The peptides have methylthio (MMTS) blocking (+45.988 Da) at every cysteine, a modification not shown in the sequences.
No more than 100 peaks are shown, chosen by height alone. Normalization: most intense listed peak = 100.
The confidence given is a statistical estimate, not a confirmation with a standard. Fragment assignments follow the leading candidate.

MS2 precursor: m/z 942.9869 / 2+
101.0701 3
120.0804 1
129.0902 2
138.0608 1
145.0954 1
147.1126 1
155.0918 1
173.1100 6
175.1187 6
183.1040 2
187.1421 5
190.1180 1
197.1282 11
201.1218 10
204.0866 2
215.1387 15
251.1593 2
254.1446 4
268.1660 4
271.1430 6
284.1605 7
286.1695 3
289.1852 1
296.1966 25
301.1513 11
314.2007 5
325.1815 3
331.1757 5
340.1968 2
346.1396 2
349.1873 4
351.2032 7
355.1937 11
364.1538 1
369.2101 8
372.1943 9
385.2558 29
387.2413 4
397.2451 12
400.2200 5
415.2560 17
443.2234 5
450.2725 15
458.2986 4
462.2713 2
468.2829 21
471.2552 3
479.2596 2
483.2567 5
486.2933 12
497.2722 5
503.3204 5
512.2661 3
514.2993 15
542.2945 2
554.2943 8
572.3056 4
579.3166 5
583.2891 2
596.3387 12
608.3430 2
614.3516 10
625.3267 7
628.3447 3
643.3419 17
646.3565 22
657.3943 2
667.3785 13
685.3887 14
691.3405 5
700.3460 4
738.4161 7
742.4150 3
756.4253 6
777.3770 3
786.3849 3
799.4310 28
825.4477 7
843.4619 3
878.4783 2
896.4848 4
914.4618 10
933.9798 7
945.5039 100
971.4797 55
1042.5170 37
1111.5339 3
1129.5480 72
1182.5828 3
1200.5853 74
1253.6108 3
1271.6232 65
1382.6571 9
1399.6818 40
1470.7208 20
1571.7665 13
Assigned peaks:
| m/z | ion |
|---|---|
| 175.1187 | y1+ |
| 385.2558 | y3+ |
| 514.2993 | y4+ |
| 643.3419 | y5+ |
| 742.4150 | y6+ |
| 799.4310 | y7+ |
| 914.4618 | y8+ |
| 971.4797 | y9+ |
| 1042.5170 | y10+ |
| 1129.5480 | y11+ |
| 1200.5853 | y12+ |
| 1271.6232 | y13+ |
| 1399.6818 | y14+ |
| 700.3460 | y14++ |
| 1470.7208 | y15+ |
| 1571.7665 | y16+ |
| 786.3849 | y16++ |
| 215.1387 | b2+ |
| 415.2560 | b4+ |
| 486.2933 | b5+ |
| 614.3516 | b6+ |
| 685.3887 | b7+ |
| 756.4253 | b8+ |
| 843.4619 | b9+ |
| 497.2722 | y4-NH3+ |
| 625.3267 | y5-H2O+ |
| 1111.5339 | y11-H2O+ |
| 1182.5828 | y12-H2O+ |
| 1253.6108 | y13-H2O+ |
| 1382.6571 | y14-NH3+ |
| 691.3405 | y14-H2O++ |
| 777.3770 | y16-H2O++ |
| 197.1282 | b2-H2O+ |
| 296.1966 | b3-H2O+ |
| 397.2451 | b4-H2O+ |
| 468.2829 | b5-H2O+ |
| 596.3387 | b6-H2O+ |
| 667.3785 | b7-H2O+ |
| 738.4161 | b8-H2O+ |
| 825.4477 | b9-H2O+ |
| 896.4848 | b10-H2O+ |
| 187.1421 | a2+ |
| 458.2986 | a5+ |
| 657.3943 | a7+ |
| 933.9798 | parent-H2O++ |
| 201.1218 | internal TV |
| 301.1513 | internal TAQ |
| 400.2200 | internal VTAQ |
| 101.0701 | imm(Q) |
ID: LTVTAQAASAGDGVEEPLR 99%
Molecular formula: C79H133N23O30
Calculated monoisotopic mass: 1883.9589 Da
Explained intensity: 72%
Cleavages seen: 16 of 18
From protein: NTR domain-containing protein (HPBE_LOCUS16109, A0A183G3U2)
Protein positions: 230-248
Protein's organism: Heligmosomoides polygyrus
Order taken from the database: L1-T2, P17-L18

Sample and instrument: Species of origin: Heligmosomoides polygyrus bakeri. Digest: trypsin. Which instrument? LTQ Orbitrap Elite.